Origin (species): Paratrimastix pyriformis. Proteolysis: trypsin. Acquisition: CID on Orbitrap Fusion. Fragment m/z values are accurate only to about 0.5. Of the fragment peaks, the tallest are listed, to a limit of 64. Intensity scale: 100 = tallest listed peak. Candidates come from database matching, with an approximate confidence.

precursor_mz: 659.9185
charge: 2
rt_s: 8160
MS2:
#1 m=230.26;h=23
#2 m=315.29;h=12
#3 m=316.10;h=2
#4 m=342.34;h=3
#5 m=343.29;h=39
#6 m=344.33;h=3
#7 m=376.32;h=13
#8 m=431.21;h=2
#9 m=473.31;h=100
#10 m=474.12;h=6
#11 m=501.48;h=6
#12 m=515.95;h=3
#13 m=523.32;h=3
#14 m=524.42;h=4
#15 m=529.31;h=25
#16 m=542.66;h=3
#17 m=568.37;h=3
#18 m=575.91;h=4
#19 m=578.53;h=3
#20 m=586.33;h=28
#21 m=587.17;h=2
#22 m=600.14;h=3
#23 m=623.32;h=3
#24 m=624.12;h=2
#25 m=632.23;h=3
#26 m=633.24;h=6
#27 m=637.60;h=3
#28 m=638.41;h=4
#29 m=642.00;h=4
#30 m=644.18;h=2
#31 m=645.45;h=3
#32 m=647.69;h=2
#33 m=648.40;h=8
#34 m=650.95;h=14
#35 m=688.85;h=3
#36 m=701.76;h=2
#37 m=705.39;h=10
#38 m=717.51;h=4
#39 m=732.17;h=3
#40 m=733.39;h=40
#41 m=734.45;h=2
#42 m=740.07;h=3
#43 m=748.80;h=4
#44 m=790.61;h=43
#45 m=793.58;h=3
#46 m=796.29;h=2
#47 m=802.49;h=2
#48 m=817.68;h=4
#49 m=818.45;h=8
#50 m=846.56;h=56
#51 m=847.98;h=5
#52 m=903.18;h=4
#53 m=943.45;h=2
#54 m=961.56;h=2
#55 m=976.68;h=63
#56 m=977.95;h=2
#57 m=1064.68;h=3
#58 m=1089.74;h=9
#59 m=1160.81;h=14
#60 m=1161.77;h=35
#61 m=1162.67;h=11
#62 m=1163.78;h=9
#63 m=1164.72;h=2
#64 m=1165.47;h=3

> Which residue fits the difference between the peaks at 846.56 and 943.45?
Taking the difference yields 96.89, in agreement with proline (P), residue mass 97.05.

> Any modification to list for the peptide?
Yes. On the peptide: a TMT 6/10/11-plex tag on the N-terminus and a TMT 6/10/11-plex tag on K7.

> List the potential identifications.
(tmt)-LWGFLPK(tmt) 0.99

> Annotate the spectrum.
y1 = 376.32, y2 = 473.31, y5 = 790.61, y6 = 976.68, b1 = 343.29, b2 = 529.31, b5 = 846.56, b6 = 943.45, a1 = 315.29, a4 = 705.39, a5 = 818.45, b3 or y3 = 586.33, y4 or b4 = 733.39, precursor-18^2+ = 650.95, y2 13C = 474.12